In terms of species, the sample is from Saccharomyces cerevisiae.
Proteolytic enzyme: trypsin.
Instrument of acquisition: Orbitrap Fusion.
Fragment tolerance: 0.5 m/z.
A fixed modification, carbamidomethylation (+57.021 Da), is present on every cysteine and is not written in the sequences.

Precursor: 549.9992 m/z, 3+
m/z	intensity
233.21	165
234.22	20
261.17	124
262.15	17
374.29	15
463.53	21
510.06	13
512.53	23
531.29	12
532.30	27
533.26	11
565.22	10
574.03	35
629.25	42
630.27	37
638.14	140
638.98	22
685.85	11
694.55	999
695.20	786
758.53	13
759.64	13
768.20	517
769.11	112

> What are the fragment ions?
{"y11^2": 694.55, "y12^2": 768.20, "a2": 233.21, "y10^2": 638.14, "b2": 261.17, "y9^2": 574.03, "y12^3": 512.53, "y11^3": 463.53, "b3": 374.29, "y6": 758.53}

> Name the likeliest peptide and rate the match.
IFLQQFLQELLKK
Confidence: very high, 99%

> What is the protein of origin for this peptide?
SWI/SNF chromatin-remodeling complex subunit SWI1 (SWI1, P09547), residues 506 to 518.

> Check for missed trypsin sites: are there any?
Cleavage was missed after K12, for a total of 1.

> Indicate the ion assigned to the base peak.
At m/z 694.55 the ion is y11^2, which denotes the last 11 residues (LQQFLQELLKK), charge 2+.